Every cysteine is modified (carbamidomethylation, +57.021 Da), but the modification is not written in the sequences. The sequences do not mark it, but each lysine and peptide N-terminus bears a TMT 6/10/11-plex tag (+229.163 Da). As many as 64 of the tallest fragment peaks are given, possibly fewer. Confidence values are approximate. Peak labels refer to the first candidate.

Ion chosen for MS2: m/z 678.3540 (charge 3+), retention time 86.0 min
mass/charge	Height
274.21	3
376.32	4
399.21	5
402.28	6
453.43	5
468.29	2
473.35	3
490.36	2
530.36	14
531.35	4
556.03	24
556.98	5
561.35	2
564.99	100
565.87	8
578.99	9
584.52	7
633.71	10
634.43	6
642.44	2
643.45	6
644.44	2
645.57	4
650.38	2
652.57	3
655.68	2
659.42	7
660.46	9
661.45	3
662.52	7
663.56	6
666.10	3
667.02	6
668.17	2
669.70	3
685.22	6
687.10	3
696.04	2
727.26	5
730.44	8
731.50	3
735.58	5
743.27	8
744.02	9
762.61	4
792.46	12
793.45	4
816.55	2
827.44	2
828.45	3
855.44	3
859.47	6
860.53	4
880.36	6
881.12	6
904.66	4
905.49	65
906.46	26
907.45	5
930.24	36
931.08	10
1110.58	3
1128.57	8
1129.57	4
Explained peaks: 274.21: y2, 402.28: y3, 530.36: y4, 643.45: y5, 730.44: y6, 859.47: y7, 1128.57: y10, 564.99: y10^2+, 792.46: b5, 905.49: b6, 930.24: b15^2+, 556.03: y10-H2O^2+, 578.99: b9-H2O^2+, 644.44: y5 isotope, 731.50: y6 isotope, 793.45: b5 isotope, 860.53: y7 isotope, 906.46: b6 isotope, 1129.57: y10 isotope
Proposed peptides:
- FGDWGIPTAESLQQVR 90%
Mods: only the fixed ones
Chemical formula: C89[13C]4H142N23[15N]O27
Precursor error: -8.8 ppm
Intensity explained: 62%
Bonds covered: 9 of 15
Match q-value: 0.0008
From protein: Isopentenyl-diphosphate delta-isomerase (fni, Q5N019)
Protein positions: 250-265
Species: Synechococcus sp.

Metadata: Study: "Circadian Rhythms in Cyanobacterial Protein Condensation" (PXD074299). Taxon: Synechococcus elongatus PCC 7942 = FACHB-805. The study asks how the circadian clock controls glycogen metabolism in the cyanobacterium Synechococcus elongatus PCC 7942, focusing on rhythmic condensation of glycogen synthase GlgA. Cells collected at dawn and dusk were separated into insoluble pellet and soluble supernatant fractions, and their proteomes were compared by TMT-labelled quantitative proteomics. The sample: strain: PCC 7942; time: dawn; extract: soluble supernatant fraction. The protease used was trypsin. Acquired on Orbitrap Fusion Lumos with CID. The fragment scans are low resolution (about ±0.5 m/z).